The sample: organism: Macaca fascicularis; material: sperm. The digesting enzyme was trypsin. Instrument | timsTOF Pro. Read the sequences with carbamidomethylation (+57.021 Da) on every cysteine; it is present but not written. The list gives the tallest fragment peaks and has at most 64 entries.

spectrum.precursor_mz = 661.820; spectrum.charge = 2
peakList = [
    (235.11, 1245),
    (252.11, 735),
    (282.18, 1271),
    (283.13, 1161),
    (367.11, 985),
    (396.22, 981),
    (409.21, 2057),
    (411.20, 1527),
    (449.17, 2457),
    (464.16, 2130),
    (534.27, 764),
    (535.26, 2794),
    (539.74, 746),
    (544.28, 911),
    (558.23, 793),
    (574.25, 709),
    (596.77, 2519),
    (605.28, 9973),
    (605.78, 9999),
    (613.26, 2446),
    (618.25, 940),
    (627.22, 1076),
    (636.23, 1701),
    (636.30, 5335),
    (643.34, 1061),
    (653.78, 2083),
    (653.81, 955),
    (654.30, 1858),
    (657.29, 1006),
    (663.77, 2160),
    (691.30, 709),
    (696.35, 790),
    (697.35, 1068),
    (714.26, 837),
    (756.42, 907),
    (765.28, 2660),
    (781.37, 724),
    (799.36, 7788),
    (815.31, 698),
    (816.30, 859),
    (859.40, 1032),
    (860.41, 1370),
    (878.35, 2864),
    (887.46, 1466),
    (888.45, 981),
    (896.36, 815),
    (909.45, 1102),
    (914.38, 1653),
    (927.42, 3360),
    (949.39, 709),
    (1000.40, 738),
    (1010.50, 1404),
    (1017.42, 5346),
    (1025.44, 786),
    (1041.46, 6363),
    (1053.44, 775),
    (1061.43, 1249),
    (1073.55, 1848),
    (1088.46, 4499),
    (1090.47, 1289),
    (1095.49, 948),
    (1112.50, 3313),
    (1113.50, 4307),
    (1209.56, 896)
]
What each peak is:
535.26  y4
636.30  y5 +T
799.36  y6 +Y
927.42  y7 +Q
1041.46  y8 +N
1112.50  y9 +A
1209.56  y10 +P
605.28  y10^2
282.18  b3 +LPA
396.22  b4 +N
1095.49  y9-NH3
596.77  y10-NH3^2
411.20  int PANQ
574.25  int PANQY
605.78  y10^2 isotope
1113.50  y9 isotope
Top candidate: LPANQYTWSSR (0.99)
Chemical formula: C59H87N17O18
Monoisotopic mass: 1321.6415 Da
Matched intensity: 48%
Bond coverage: 7 of 10
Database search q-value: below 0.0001
Order not fixed by the main ion series: W8-R11